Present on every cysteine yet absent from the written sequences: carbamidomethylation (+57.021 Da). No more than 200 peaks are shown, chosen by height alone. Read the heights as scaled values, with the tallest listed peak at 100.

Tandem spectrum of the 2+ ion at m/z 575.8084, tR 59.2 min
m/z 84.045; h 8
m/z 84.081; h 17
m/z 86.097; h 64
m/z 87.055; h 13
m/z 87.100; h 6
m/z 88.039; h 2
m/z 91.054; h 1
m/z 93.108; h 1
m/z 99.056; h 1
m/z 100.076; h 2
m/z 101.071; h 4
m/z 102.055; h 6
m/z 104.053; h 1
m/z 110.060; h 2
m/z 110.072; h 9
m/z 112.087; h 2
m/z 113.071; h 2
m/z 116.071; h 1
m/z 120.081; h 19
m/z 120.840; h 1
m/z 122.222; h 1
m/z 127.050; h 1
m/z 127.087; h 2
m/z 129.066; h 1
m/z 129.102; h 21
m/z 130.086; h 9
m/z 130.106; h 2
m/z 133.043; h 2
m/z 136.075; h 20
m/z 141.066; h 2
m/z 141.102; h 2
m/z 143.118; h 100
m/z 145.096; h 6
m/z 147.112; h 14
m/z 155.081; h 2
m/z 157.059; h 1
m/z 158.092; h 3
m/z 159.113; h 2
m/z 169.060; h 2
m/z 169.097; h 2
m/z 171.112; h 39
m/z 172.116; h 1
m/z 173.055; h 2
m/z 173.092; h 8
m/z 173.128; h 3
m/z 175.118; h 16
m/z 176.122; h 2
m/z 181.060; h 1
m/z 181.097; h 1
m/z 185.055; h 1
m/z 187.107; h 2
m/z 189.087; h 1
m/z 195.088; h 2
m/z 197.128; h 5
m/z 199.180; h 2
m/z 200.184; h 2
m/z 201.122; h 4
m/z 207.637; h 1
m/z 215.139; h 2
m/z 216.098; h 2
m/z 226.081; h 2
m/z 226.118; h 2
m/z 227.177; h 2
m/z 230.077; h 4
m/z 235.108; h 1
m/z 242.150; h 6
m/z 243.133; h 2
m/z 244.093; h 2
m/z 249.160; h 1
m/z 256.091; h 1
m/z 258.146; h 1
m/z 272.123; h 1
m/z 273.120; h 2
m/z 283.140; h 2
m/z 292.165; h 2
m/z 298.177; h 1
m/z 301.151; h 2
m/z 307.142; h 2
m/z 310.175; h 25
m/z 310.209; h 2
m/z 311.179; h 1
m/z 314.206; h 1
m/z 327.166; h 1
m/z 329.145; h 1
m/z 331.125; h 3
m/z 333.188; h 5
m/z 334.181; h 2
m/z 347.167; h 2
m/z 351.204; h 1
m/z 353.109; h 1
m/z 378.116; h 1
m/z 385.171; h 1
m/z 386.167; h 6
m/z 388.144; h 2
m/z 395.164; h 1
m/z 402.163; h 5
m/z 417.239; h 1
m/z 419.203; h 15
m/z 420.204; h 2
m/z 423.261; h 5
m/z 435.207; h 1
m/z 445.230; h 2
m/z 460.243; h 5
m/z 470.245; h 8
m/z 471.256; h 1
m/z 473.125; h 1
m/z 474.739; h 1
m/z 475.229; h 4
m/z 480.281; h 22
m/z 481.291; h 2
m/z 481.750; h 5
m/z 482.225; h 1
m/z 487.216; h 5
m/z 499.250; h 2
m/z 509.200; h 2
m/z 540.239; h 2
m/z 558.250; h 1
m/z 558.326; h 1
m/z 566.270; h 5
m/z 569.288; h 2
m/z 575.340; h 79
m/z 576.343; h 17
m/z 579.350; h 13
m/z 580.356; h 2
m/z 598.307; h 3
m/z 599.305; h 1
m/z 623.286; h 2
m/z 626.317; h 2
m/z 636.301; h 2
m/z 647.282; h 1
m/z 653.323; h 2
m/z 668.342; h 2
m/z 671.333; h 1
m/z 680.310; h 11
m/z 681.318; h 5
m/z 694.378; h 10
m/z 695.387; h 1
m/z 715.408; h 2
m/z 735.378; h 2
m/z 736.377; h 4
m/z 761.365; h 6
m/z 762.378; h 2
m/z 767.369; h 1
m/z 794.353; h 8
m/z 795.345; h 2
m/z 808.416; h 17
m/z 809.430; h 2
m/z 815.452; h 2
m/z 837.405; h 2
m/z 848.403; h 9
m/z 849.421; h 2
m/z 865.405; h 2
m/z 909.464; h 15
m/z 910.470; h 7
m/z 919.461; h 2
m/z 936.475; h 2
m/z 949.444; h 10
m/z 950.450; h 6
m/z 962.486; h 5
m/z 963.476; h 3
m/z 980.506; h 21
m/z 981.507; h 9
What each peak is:
m/z 147.112: y1
m/z 310.175: y2
m/z 423.261: y3
m/z 480.281: y4
m/z 579.350: y5
m/z 694.378: y6
m/z 808.416: y7
m/z 909.464: y8
m/z 980.506: y9
m/z 171.112: b2
m/z 242.150: b3
m/z 671.333: b7
m/z 129.102: y1-H2O
m/z 130.086: y1-NH3
m/z 292.165: y2-H2O
m/z 962.486: y9-H2O
m/z 963.476: y9-NH3
m/z 481.750: y9-H2O 2+
m/z 653.323: b7-H2O
m/z 143.118: a2
m/z 145.096: AT-CO internal
m/z 155.081: AT-H2O internal
m/z 173.092: AT internal
m/z 216.098: TN internal
m/z 230.077: ND internal
m/z 272.123: DVG internal
m/z 329.145: NDV internal
m/z 331.125: TND internal
m/z 386.167: NDVG internal
m/z 402.163: ATND internal
m/z 84.081: imm. K-NH3
m/z 86.097: imm. L/I
m/z 87.055: imm. N
m/z 88.039: imm. D
m/z 136.075: imm. Y
m/z 87.100: imm. L/I isotope
m/z 130.106: y1-H2O isotope
m/z 172.116: b2 isotope
m/z 311.179: y2 isotope
m/z 580.356: y5 isotope
m/z 695.387: y6 isotope
m/z 910.470: y8 isotope
m/z 981.507: y9 isotope
Top hit: GIATNDVGIYK
Match probability: 0.99
Mods: none; Calculated mass: 1149.6030 Da; Bond coverage: 9 of 10; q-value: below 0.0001; Observed mass: 1149.602 Da; Order not shown by the fragments: G1-I2

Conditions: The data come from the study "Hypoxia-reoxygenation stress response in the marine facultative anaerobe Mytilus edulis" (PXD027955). Organism: Mytilus edulis. Recorded for this sample: material: digestive gland mitochondria; extract: phosphoprotein enrichment; treatment: hypoxia-reoxygenation (10 min anoxia, 15 min reoxygenation). The peptides result from digestion with trypsin. The experiment used Q Exactive as its mass spectrometer.